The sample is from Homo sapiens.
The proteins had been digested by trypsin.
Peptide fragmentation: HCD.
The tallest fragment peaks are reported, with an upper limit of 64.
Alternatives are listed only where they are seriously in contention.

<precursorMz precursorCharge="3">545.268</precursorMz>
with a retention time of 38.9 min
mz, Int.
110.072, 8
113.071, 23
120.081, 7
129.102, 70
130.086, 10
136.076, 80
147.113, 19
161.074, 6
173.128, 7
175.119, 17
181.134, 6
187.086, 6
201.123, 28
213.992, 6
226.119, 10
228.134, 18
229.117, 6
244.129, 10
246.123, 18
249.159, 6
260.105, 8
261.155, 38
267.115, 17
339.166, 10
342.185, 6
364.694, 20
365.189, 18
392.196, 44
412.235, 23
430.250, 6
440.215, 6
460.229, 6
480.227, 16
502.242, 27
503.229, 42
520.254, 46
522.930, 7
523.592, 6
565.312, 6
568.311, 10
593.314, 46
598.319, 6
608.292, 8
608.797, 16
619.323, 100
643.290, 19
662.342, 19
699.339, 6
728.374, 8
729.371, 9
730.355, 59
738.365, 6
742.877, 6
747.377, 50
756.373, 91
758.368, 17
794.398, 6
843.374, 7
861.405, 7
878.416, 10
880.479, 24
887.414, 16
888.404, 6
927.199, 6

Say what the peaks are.
147.113 -> y1 +K, 261.155 -> y2 +N, 392.196 -> y3 +M, 520.254 -> y4 +Q, 619.323 -> y5 +V, 747.377 -> y6 +Q, 878.416 -> y7 +M, 430.250 -> b4, 593.314 -> b5 +Y, 756.373 -> b6 +Y, 887.414 -> b7 +M, 129.102 -> y1-H2O, 130.086 -> y1-NH3, 244.129 -> y2-NH3, 502.242 -> y4-H2O, 503.229 -> y4-NH3, 730.355 -> y6-NH3, 412.235 -> b4-H2O, 738.365 -> b6-H2O, 161.074 -> a2, 565.312 -> a5, 728.374 -> a6, 228.134 -> QV internal, 260.105 -> MQ internal, 440.215 -> IYY internal, 568.311 -> KIYY internal, 136.076 -> imm(Y)

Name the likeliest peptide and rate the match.
GMKIYYMQVQMNK
Confidence: very strong

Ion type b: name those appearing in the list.
b4, b5, b6 and b7.

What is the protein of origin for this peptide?
Protein FAM170A (FAM170A, A1A519), residues 125 to 137.